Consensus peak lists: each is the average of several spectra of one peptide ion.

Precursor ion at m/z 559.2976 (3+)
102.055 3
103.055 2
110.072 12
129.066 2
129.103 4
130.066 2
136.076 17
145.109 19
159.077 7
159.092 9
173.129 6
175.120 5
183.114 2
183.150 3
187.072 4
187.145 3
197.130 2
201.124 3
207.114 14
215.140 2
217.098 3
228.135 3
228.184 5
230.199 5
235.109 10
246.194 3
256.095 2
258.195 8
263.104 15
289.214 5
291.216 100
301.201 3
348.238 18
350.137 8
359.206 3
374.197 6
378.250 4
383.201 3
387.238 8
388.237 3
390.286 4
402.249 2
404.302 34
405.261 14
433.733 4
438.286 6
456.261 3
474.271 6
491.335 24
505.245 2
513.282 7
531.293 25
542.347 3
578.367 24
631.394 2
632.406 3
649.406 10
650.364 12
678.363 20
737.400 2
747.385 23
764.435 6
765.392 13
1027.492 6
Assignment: (itraq4)-LESGFSFDASSIK(itraq4), 99%
Mods: an iTRAQ 4-plex tag on the N-terminus and an iTRAQ 4-plex tag on K13
Calculated monoisotopic mass: 1674.8708 Da
Intensity explained: 73%
Residues the ladder does not order: none
Interpreted peaks:
imm(E): 102.055
intact tag: 145.109
AS internal: 159.077
SI-CO internal: 173.129
SI-H2O internal: 183.114
DA internal: 187.072
SI internal: 201.124
FS-CO internal: 207.114
FS-H2O internal: 217.098
a1: 230.199
FS internal: 235.109
b1: 258.195
FD internal: 263.104
y1: 291.216
SFD internal: 350.137
b2: 387.238
b2 13C: 388.237
y2: 404.302
b3: 474.271
y3: 491.335
b4-H2O: 513.282
b4: 531.293
y4: 578.367
y5-H2O: 631.394
y5: 649.406
a5: 650.364
b5: 678.363
a6: 737.400
b6-H2O: 747.385
y6: 764.435
b6: 765.392
b8: 1027.492

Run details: The sample derives from Plasmodium falciparum. Fragmentation: HCD.